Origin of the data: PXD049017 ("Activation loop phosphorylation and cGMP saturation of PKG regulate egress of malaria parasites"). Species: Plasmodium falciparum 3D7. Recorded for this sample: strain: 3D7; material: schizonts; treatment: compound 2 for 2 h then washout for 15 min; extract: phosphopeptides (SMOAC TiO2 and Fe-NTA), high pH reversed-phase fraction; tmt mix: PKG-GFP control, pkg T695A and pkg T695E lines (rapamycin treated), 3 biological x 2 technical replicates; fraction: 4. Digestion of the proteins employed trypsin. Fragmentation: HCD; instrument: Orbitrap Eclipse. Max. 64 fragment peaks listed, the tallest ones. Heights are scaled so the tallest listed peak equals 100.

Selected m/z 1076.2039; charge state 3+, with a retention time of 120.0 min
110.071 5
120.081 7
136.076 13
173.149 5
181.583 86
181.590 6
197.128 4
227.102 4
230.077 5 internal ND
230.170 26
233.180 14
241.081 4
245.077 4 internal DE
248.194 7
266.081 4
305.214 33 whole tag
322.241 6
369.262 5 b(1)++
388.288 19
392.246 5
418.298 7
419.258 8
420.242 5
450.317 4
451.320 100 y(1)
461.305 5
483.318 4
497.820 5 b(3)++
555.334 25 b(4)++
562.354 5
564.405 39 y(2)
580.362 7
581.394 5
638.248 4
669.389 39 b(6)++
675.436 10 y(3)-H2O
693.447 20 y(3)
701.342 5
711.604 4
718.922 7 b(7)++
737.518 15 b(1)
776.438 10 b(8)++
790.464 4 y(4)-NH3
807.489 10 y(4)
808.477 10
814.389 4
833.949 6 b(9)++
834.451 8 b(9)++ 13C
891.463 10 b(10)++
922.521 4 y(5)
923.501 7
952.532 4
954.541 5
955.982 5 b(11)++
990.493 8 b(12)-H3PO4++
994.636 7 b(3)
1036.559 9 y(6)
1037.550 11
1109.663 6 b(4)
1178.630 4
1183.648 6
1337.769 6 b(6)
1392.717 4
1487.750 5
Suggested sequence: (+304.21)-K(+304.21)WADIDVDDDES(+79.97)INDNEIK(+304.21) 99%
PTMs: a TMTpro tag on the N-terminus, a TMTpro tag on K1, phosphorylation on S12 and a TMTpro tag on K19
Formula: C118[13C]21H220N27[15N]6O51P
Theoretical neutral mass: 3225.5900 Da
Error: -0.0 ppm
Intensity explained: 54%
Backbone bonds with an ion: 15 of 18
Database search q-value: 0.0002
Species: Plasmodium falciparum
Residues the ladder does not order: W2-A3, I5-D6, S12-I13